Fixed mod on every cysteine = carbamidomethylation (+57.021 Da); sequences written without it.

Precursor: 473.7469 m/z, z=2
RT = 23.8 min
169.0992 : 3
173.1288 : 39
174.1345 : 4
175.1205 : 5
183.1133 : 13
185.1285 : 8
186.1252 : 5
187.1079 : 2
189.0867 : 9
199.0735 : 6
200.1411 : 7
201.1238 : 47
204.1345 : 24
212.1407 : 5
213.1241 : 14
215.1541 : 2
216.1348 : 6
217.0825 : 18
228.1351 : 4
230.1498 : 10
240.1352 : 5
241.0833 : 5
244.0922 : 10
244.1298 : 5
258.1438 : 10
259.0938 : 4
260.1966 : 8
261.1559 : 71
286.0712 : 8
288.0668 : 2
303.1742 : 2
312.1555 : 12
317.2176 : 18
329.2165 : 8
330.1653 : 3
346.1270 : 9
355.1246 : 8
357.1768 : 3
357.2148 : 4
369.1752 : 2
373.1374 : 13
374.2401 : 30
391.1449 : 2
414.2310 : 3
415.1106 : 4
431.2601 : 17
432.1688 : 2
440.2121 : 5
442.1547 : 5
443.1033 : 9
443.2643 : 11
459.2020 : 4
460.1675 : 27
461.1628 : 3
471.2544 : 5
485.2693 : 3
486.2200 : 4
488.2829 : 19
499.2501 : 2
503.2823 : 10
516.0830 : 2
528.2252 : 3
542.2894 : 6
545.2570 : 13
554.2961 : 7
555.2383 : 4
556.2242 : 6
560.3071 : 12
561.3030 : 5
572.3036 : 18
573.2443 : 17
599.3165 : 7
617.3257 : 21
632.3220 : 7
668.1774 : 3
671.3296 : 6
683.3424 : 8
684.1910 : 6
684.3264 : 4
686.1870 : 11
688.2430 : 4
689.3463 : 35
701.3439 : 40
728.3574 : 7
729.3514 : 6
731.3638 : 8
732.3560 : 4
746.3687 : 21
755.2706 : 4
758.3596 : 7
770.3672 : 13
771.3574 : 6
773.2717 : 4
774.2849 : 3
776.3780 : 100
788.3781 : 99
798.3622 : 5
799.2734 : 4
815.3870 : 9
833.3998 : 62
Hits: {"ISEENIKN": 0.99}
Modifications: none
Elemental formula: C39H67N11O16
Mass error: +2.7 ppm
Termini: one end was not made by the enzyme
Stretches of unproven order: K7-N8
Assigned peaks: 173.1288: a2; 174.1345: a2 iso1; 183.1133: b2-H2O; 201.1238: b2; 244.1298: y2-NH3; 261.1559: y2; 312.1555: b3-H2O; 330.1653: b3; 346.1270: internal SEE; 355.1246: internal EEN-H2O; 357.1768: internal ENI; 357.2148: y3-NH3; 373.1374: internal EEN; 374.2401: y3; 460.1675: internal SEEN; 471.2544: y4-NH3; 485.2693: internal ENIK; 486.2200: internal EENI; 488.2829: y4; 555.2383: b5-H2O; 556.2242: b5-NH3; 599.3165: y5-H2O; 617.3257: y5; 728.3574: y6-H2O; 746.3687: y6; 815.3870: y7-H2O; 833.3998: y7

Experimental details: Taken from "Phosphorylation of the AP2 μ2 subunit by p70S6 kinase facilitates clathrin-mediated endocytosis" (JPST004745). Biological source: Rattus rattus. Sample conditions: treatment: vehicle (DMSO). Protease: trypsin. The mass spectrometer used was LTQ Orbitrap Elite, with HCD as the fragmentation method.